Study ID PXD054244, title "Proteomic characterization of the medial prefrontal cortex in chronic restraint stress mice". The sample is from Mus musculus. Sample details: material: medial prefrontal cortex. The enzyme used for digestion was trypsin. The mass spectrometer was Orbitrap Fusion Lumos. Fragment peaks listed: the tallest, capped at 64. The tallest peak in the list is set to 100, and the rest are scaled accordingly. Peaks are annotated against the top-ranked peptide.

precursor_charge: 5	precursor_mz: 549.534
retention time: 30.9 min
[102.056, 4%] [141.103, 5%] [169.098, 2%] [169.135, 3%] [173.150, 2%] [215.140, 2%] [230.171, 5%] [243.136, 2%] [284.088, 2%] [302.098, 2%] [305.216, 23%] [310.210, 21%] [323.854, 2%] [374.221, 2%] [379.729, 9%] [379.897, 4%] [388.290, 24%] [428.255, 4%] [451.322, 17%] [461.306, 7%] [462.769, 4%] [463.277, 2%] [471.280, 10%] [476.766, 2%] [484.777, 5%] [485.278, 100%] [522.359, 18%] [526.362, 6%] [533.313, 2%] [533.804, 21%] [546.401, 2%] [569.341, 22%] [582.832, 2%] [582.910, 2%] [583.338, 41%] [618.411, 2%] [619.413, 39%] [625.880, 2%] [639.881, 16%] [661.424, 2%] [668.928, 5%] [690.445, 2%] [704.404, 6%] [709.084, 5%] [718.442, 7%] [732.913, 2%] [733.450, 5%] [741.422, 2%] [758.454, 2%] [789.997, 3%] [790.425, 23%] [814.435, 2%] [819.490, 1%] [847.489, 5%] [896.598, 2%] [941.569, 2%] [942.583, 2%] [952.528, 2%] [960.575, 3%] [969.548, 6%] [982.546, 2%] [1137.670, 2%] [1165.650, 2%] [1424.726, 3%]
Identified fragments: 102.06 [imm E], 141.10 [int. PA-CO], 169.10 [int. PA], 215.14 [int. IE-CO], 243.14 [int. IE], 284.09 [int. EGD-H2O], 302.10 [int. EGD], 305.22 [intact tag], 310.21 [y3 2+], 379.73 [b4 2+], 428.26 [b5 2+], 451.32 [y1], 476.77 [b6-NH3 2+], 485.28 [b6 2+], 522.36 [y2], 526.36 [y4 2+], 533.80 [b7 2+], 582.91 [y5 2+], 583.34 [b8 2+], 619.41 [y3], 639.88 [b9 2+], 661.42 [int. DLK[+304.2071]], 668.93 [y7 2+], 704.40 [b10 2+], 709.08 [b14 3+], 718.44 [int. GDLK[+304.2071]], 732.91 [b11 2+], 733.45 [y8 2+], 758.45 [b4], 790.00 [y9 2+], 790.43 [b12 2+], 952.53 [b6-NH3], 969.55 [b6]
ID: [+304.2071]-ARPEPNPVIEGDLK[+304.2071]PAK[+304.2071]
Est. probability: 99%
Other candidates: none
Chemical formula: C105[13C]21H210N26[15N]6O34 | Theoretical neutral mass: 2742.6214 Da | Explained intensity: 76% | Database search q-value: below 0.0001 | From protein: NADH dehydrogenase [ubiquinone] 1 alpha subcomplex subunit 8 (Ndufa8, Q9DCJ5) | Protein positions: 146-162 | Order taken from the database: A1-E4